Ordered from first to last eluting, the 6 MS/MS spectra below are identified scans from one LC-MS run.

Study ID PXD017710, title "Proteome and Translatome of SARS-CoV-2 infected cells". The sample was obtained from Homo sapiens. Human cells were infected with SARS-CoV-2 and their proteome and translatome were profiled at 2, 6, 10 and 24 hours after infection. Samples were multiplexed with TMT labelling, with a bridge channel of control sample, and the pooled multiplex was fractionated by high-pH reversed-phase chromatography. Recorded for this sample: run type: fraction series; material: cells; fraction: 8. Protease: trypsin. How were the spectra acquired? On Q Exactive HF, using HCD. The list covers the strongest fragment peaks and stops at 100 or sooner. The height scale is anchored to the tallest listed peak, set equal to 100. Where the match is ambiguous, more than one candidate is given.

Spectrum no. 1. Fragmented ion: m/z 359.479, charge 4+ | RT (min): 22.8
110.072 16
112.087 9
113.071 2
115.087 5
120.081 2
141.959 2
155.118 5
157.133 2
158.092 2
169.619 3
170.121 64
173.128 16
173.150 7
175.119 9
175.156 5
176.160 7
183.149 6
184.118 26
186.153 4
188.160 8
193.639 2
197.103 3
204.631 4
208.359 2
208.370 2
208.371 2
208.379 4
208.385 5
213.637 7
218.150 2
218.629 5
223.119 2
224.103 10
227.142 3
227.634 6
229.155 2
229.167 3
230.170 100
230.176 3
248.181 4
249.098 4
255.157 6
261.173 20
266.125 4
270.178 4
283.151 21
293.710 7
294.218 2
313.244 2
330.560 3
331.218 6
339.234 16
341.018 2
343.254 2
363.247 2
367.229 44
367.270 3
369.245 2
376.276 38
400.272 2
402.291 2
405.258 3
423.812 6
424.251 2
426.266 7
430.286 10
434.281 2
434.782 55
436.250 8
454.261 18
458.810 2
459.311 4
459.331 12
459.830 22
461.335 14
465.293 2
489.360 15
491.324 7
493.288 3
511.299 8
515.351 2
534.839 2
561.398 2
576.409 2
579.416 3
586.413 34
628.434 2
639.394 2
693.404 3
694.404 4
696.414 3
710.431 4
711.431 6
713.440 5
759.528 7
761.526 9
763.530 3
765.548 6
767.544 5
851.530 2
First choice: [TMT6plex]-HSLS[Dehydrated]GRPLK[TMT6plex] (good, 90%)
Intensity explained: 51%
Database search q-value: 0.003
Precursor neutral mass: 1433.887 Da
Ions assigned:
110.072  H immonium
112.087  R-NH3 immonium
184.118  b1++
218.629  b2-H2O++
227.634  b2++
230.170  tag ion
283.151  int(S[Dehydrated]GR)
293.710  y3++
339.234  a1
363.247  y4-NH3++
367.229  b1
376.276  y1
400.272  y5++
426.266  a2
434.782  y6++
436.250  b2-H2O
454.261  b2
489.360  y2
491.324  y7++
534.839  y8++
586.413  y3
851.530  y6-NH3

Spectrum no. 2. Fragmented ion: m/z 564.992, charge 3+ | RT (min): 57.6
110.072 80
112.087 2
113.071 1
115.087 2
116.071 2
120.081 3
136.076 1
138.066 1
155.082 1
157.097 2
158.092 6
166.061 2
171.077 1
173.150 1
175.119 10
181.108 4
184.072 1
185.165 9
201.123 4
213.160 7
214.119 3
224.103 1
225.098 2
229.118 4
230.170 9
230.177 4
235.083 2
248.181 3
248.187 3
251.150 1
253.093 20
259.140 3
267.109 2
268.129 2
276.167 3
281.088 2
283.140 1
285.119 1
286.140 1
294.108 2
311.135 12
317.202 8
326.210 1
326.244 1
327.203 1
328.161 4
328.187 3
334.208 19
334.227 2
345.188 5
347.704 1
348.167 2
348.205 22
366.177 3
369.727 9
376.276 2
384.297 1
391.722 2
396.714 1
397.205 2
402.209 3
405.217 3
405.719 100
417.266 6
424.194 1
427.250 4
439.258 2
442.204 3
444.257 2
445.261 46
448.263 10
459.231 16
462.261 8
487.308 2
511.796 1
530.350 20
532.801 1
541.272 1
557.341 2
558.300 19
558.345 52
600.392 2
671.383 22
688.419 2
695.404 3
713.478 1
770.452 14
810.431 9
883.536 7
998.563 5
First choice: [TMT6plex]-SQIHDIVLVGGS[Dehydrated]TR (good, 90%)
Intensity explained: 83%
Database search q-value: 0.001
Precursor neutral mass: 1691.954 Da
Ions assigned:
110.072  H immonium
112.087  R-NH3 immonium
157.097  int(VG)
158.092  y1-NH3
166.061  int(GGS[Dehydrated]-H2O)
171.077  int(S[Dehydrated]T)
175.119  y1
184.072  int(GGS[Dehydrated])
185.165  int(IV-CO)
201.123  int(DI-CO)
213.160  int(IV)
214.119  int(VGG)
225.098  int(HD-CO)
229.118  int(DI)
230.170  tag ion
251.150  int(IH)
253.093  int(HD)
259.140  y2-NH3
276.167  y2
283.140  int(VGGS[Dehydrated])
285.119  int(GGS[Dehydrated]T)
317.202  b1
326.244  int(IVL)
327.203  int(LVGG)
328.161  y3-NH3
328.187  int(DIV)
345.188  y3
348.205  b4++
366.177  int(IHD)
396.714  b5-H2O++
397.205  b5-NH3++
402.209  y4
405.719  b5++
417.266  a2
427.250  b2-H2O
442.204  y5-NH3
445.261  b2
459.231  y5
462.261  b6++
511.796  b7++
530.350  a3
541.272  y6-NH3
558.300  y6
558.345  b3
671.383  y7
695.404  b4
770.452  y8
810.431  b5
883.536  y9
998.563  y10

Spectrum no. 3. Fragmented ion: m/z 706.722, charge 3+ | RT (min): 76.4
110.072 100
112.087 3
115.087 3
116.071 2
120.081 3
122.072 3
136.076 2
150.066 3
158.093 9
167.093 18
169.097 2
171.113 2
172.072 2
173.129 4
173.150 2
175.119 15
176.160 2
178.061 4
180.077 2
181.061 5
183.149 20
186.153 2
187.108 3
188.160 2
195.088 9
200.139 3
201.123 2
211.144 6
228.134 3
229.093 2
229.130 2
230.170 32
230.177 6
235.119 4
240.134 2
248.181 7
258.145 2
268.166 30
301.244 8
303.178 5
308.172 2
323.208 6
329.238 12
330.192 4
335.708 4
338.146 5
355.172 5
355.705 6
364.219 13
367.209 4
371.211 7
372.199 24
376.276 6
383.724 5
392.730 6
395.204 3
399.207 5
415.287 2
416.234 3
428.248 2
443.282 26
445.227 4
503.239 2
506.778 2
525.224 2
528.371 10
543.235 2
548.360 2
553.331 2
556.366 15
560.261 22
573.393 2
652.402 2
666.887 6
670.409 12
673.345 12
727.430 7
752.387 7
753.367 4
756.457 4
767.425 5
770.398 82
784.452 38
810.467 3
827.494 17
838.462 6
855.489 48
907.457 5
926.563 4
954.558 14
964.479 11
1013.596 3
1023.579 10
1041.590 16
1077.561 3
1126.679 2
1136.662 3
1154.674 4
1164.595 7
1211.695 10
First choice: [TMT6plex]-VNINGGAVSLGHPIGMS[Dehydrated]GAR (good, 90%)
Intensity explained: 85%
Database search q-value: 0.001
Precursor neutral mass: 2117.144 Da
Ions assigned:
110.072  H immonium
112.087  R-NH3 immonium
158.093  y1-NH3
167.093  int(GH-CO)
169.097  int(VS-H2O)
171.113  int(AV)
172.072  int(NG)
173.129  int(SL-CO)
175.119  y1
183.149  int(PI-CO)
187.108  int(VS)
195.088  int(GH)
200.139  int(NI-CO)
201.123  int(SL)
211.144  int(PI)
228.134  int(NI)
229.093  int(NGG)
229.130  y2-NH3
230.170  tag ion
235.119  int(HP)
240.134  int(AVS-H2O)
258.145  int(AVS)
268.166  int(PIG)
301.244  a1
303.178  y3
308.172  int(LGH)
329.238  b1
355.172  y4-NH3
372.199  y4
395.204  int(SLGH)
399.207  int(PIGM)
415.287  a2
443.282  b2
445.227  y9-H2O++
503.239  y5
528.371  a3
543.235  y6-NH3
556.366  b3
560.261  y6
652.402  b4-H2O
670.409  b4
673.345  y7
727.430  b5
752.387  y8-H2O
753.367  y8-NH3
756.457  a6
767.425  b6-NH3
770.398  y8
784.452  b6
827.494  a7
838.462  b7-NH3
855.489  b7
907.457  y9
926.563  a8
954.558  b8
964.479  y10
1013.596  a9
1023.579  b9-H2O
1041.590  b9
1077.561  y11
1126.679  a10
1136.662  b10-H2O
1154.674  b10
1164.595  y12
1211.695  b11

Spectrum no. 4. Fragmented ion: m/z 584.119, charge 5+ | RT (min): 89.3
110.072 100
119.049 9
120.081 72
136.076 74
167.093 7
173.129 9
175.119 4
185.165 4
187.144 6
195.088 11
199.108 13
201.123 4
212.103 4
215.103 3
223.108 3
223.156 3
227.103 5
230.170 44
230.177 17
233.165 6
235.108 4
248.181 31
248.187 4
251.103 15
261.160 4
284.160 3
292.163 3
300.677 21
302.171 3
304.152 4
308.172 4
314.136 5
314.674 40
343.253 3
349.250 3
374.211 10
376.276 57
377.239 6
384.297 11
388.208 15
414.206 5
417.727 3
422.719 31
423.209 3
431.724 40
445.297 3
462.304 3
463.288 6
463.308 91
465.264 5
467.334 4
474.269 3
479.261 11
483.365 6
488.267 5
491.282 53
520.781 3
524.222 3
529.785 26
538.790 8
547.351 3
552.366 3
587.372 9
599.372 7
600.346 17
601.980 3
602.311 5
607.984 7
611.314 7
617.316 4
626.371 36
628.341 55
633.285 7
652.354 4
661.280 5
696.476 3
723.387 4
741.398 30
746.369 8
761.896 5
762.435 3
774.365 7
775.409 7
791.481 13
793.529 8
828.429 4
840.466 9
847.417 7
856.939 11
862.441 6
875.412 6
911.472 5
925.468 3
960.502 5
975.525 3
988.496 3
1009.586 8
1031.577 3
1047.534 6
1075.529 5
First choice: [TMT6plex]-FNHFSLTLNTNHGHILVDYSK[TMT6plex] picked at isotope +1 (firm, 99%)
Intensity explained: 73%
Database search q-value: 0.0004
Precursor neutral mass: 2915.559 Da (M+1 peak)
Ions assigned:
110.072  H immonium
120.081  F immonium
136.076  Y immonium
167.093  int(HG-CO)
173.129  int(SL-CO)
195.088  int(HG)
201.123  int(SL)
215.103  int(VD)
223.108  int(YS-CO)
230.170  tag ion
235.108  int(FS)
251.103  int(YS)
284.160  int(SLT-H2O)
302.171  int(SLT)
308.172  int(GHI)
314.674  b3++
376.276  y1
377.239  b1
388.208  b4++
422.719  b5-H2O++
423.209  b5-NH3++
431.724  b5++
445.297  y2-H2O
463.288  a2
463.308  y2
479.261  b6-H2O++
488.267  b6++
491.282  b2
529.785  b7-H2O++
538.790  b7++
600.346  a3
611.314  b3-NH3
617.316  b14+++
626.371  y3
628.341  b3
652.354  b9++
723.387  y4-H2O
741.398  y4
775.409  b4
828.429  b12++
840.466  y5
856.939  b13++
862.441  b5
925.468  b14++
975.525  b6

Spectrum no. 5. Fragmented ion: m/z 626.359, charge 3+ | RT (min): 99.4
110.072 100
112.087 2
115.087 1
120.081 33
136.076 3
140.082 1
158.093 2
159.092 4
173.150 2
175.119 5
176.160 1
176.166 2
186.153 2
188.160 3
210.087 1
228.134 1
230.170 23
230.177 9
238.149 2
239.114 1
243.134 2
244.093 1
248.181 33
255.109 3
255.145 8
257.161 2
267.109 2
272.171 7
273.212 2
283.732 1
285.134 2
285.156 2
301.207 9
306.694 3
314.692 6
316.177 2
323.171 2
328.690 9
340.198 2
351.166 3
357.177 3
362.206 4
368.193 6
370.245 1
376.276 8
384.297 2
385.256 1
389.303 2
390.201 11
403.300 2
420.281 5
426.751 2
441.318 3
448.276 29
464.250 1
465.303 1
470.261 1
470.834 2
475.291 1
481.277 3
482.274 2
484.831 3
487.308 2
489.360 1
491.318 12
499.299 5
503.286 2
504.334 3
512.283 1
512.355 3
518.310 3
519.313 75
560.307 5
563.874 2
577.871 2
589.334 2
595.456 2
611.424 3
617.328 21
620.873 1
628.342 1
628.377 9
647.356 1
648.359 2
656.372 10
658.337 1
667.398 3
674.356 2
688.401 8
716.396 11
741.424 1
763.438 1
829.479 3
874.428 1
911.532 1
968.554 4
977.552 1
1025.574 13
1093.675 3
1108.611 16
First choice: [TMT6plex]-AFAHIT[Dehydrated]GGGLLENIPR (good, 90%)
Intensity explained: 63%
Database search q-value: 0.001
Precursor neutral mass: 1876.055 Da
Ions assigned:
110.072  H immonium
112.087  R-NH3 immonium
120.081  F immonium
158.093  y1-NH3
175.119  y1
228.134  int(NI)
230.170  tag ion
243.134  int(LE)
244.093  int(EN)
255.109  int(T[Dehydrated]GGG)
255.145  y2-NH3
272.171  y2
273.212  a1
285.156  int(GGGL)
301.207  b1
328.690  b4++
357.177  int(LEN)
385.256  y3
420.281  a2
426.751  b6++
448.276  b2
470.261  int(LLEN)
482.274  y4-NH3
491.318  a3
499.299  y4
512.283  b9++
519.313  b3
628.342  y5
628.377  a4
656.372  b4
741.424  y6
911.532  y8
968.554  y9
1025.574  y10
1108.611  y11

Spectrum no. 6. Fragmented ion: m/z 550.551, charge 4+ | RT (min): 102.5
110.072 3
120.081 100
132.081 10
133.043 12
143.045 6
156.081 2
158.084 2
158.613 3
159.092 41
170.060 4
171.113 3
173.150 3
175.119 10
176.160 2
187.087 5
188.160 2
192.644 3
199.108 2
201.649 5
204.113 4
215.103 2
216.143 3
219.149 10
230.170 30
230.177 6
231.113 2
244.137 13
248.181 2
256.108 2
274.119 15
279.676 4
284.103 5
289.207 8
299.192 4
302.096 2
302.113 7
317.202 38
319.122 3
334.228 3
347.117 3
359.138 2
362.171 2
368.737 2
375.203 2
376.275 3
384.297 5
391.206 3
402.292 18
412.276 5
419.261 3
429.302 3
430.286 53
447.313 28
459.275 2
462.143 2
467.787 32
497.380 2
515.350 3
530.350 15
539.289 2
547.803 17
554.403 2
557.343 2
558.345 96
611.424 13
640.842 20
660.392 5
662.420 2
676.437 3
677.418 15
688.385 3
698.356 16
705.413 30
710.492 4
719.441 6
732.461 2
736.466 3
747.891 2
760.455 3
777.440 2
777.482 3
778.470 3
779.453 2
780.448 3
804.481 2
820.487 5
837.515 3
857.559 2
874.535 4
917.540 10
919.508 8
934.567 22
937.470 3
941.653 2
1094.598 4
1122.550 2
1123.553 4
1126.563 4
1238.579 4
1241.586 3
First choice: [TMT6plex]-SIQFVDWC[Carbamidomethyl]PTGFK[TMT6plex]VG (good, 90%)
Intensity explained: 72%
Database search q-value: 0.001
Precursor neutral mass: 2198.175 Da
Peptide ends: one end was not made by the enzyme
Ions assigned:
120.081  F immonium
133.043  C(cam) immonium
159.092  W immonium
171.113  int(PT-CO)
199.108  int(PT)
215.103  int(VD)
230.170  tag ion
274.119  int(DW-CO)
289.207  a1
302.113  int(DW)
317.202  b1
319.122  int(WC[Carbamidomethyl]-CO)
347.117  int(WC[Carbamidomethyl])
362.171  int(FVD)
368.737  y5++
375.203  int(QFV)
402.292  a2
412.276  b2-H2O
419.261  y6++
430.286  b2
459.275  y7-NH3++
467.787  y7++
515.350  y3-NH3
530.350  a3
539.289  y8-NH3++
547.803  y8++
558.345  b3
640.842  y9++
662.420  y4-NH3
688.385  b4-NH3
698.356  y10++
705.413  b4
719.441  y5-NH3
736.466  y5
747.891  y11++
804.481  b5
820.487  y6-NH3
837.515  y6
917.540  y7-NH3
919.508  b6
934.567  y7
1094.598  y8